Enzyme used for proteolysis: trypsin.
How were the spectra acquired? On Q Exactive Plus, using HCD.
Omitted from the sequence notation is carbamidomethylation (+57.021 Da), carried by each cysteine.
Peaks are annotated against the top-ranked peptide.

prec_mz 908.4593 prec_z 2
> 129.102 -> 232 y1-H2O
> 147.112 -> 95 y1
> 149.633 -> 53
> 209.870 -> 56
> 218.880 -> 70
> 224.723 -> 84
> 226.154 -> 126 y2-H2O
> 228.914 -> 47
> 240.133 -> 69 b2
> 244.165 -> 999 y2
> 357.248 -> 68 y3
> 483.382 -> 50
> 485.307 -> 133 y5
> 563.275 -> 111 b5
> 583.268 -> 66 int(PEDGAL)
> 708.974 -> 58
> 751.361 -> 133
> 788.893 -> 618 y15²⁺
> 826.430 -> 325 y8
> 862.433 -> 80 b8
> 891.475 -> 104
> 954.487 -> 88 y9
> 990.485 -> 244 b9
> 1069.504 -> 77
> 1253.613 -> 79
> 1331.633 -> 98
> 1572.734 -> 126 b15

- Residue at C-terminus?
  It is lysine (K).

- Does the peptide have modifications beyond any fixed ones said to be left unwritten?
  Yes - cyclisation to pyroglutamate on the N-terminus.

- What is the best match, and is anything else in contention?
  1. [Gln->pyro-Glu]-QKPPEAEVQPEDGALPK	very high